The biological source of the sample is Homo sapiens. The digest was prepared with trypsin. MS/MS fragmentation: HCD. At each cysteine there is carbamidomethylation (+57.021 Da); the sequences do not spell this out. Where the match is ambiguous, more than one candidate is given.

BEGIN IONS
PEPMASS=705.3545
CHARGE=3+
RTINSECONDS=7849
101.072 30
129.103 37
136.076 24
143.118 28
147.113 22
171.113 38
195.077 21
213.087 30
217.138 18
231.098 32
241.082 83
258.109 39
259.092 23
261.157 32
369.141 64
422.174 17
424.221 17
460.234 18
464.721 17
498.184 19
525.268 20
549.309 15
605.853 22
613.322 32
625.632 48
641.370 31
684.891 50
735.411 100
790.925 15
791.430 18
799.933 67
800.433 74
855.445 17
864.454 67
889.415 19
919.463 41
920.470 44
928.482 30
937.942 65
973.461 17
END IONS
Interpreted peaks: y(1) +K at 147.11 | y(2) +N at 261.16 | y(3) +Y at 424.22 | y(4) +T at 525.27 | y(9)++ at 549.31 | y(10)++ +I at 605.85 | y(11)++ +A at 641.37 | y(12)++ +S at 684.89 | y(13)++ +T at 735.41 | y(14)++ +E at 799.93 | y(15)++ +E at 864.45 | y(16)++ +Q at 928.48 | b(2) +EE at 259.09 | y(1)-H2O at 129.10 | y(14)-H2O++ at 790.93 | y(15)-H2O++ at 855.45 | b(2)-H2O at 241.08 | b(3)-H2O at 369.14 | b(4)-H2O at 498.18 | a(2) at 231.10 | int. EQ at 258.11 | immonium Q at 101.07 | immonium Y at 136.08 | y(14)-H2O++ isotope at 791.43 | y(14)++ isotope at 800.43
Assignment: EEQEETSAIRVGFITYNK
Estimated confidence: high
Mods: none
Elemental formula: C92H144N24O33
Bonds covered: 12 of 17
Neutral mass: 2113.042 Da
Order taken from the database: R10-I14